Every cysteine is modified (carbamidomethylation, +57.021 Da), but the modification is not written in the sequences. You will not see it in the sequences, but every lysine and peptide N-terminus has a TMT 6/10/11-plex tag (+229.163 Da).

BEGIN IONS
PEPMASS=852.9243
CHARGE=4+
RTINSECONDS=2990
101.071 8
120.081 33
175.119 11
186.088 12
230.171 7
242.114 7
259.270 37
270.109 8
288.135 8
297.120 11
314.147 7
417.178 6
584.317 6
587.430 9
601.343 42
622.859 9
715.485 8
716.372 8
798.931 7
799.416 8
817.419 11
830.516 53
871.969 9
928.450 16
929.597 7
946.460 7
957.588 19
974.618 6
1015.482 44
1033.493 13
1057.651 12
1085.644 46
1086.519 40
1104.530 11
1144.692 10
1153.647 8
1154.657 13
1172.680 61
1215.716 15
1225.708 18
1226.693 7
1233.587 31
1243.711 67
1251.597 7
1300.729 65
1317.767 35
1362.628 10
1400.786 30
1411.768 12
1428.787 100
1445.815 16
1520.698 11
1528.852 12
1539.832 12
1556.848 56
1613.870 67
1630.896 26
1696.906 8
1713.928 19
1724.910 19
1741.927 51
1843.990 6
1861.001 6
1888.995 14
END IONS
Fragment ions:
m/z 175.12: y1
m/z 601.34: y5
m/z 716.37: y6
m/z 817.42: y7
m/z 946.46: y8
m/z 1015.48: y9
m/z 1086.52: y10
m/z 1233.59: y11
m/z 1362.63: y12
m/z 1520.70: y14
m/z 587.43: b1
m/z 715.49: b2
m/z 957.59: b4
m/z 1085.64: b5
m/z 1172.68: b6
m/z 1243.71: b7
m/z 1300.73: b8
m/z 1428.79: b9
m/z 1556.85: b10
m/z 1613.87: b11
m/z 1741.93: b12
m/z 1889.00: b13
m/z 584.32: y5-17
m/z 799.42: y7-18
m/z 928.45: y8-18
m/z 1154.66: b6-18
m/z 1225.71: b7-18
m/z 1226.69: b7-17
m/z 1411.77: b9-17
m/z 1539.83: b10-17
m/z 798.93: b11-17^2+
m/z 1724.91: b12-17
m/z 929.60: a4
m/z 1057.65: a5
m/z 1215.72: a7
m/z 1528.85: a10
m/z 1861.00: a13
m/z 186.09: GQ internal
m/z 270.11: AS[Dehydrated]E internal
m/z 288.14: FAS[Dehydrated] internal
m/z 314.15: GQQ internal
m/z 417.18: EFAS[Dehydrated] internal
m/z 101.07: Imm-Q
m/z 120.08: Imm-F
m/z 230.17: intact tag
Best match: KQNQQSAGQQGQFGTEFAS[Dehydrated]ETDAQQVR
Posterior probability: 0.40
Other candidates: KQNQQSAGQQGQFGTEFASE[Dehydrated]TDAQQVR (confidence 0.20); KQNQQSAGQQGQFGTEFASET[Dehydrated]DAQQVR (confidence 0.10); KQNQQSAGQQGQFGTE[Dehydrated]FASETDAQQVR (confidence 0.05)
Precursor neutral mass: 3407.668 Da

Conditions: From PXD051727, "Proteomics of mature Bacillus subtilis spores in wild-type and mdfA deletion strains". Origin (species): Bacillus subtilis PY79. Recorded for this sample: strain: PY79; material: mature spores; extract: high pH reversed-phase peptide fraction; fraction: 3. The proteins were cleaved with trypsin. The mass spectrometer used for acquisition was Orbitrap Fusion.